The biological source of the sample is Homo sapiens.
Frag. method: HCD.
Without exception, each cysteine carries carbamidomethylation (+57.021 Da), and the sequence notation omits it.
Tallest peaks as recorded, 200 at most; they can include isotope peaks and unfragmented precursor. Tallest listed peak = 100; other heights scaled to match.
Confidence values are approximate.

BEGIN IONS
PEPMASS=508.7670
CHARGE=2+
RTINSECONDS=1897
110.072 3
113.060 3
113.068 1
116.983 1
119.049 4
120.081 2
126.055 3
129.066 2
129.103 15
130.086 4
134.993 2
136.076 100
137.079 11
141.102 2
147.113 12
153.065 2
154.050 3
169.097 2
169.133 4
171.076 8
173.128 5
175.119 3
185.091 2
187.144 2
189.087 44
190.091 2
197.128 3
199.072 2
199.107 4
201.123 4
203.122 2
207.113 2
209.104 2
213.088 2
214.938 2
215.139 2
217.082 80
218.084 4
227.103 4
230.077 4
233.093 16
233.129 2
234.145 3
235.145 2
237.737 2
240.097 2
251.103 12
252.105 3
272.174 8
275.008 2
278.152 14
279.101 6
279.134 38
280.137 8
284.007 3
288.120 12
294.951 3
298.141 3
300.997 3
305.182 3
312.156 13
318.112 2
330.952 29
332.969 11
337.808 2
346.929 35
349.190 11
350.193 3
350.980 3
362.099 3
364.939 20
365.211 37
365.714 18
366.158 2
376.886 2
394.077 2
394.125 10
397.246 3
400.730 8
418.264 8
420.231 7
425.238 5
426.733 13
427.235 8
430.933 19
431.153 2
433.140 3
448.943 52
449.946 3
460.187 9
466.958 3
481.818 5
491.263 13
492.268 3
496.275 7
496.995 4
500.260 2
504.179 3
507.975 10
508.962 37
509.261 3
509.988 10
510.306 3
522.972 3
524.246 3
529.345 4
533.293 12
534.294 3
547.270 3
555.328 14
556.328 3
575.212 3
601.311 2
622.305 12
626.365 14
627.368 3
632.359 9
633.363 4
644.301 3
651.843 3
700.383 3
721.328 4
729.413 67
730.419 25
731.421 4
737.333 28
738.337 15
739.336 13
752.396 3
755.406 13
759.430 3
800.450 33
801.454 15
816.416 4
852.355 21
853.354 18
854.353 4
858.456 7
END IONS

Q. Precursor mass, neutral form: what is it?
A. Mass (neutral) 1015.519 Da, computed as (m/z − 1.00728) × 2.

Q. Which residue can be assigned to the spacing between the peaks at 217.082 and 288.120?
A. They sit 71.038 apart, and that matches alanine (A) (residue mass 71.037).

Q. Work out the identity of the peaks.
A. 147.113 [y1 +K], 234.145 [y2 +S], 305.182 [y3 +A], 418.264 [y4 +L], 533.293 [y5 +D], 632.359 [y6 +V], 729.413 [y7 +P], 365.211 [y7^2], 800.450 [y8 +A], 400.730 [y8^2], 217.082 [b2 +SE], 288.120 [b3 +A], 129.103 [y1-H2O], 130.086 [y1-NH3], 199.072 [b2-H2O], 189.087 [a2], 298.141 [internal-EAP], 312.156 [internal-PVD], 425.238 [internal-PVDL], 496.275 [internal-PVDLA], 190.091 [a2 isotope], 218.084 [b2 isotope], 365.714 [y7^2 isotope], 534.294 [y5 isotope], 633.363 [y6 isotope], 730.419 [y7 isotope], 731.421 [y7 2nd isotope], 801.454 [y8 isotope]

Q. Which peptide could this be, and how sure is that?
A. SEAPVDLASK, probability 99%

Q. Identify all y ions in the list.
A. y1, y2, y3, y4, y5, y6, y7 and y8.

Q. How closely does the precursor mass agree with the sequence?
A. The calculated m/z comes out at 508.7666, for an error of +0.8 ppm.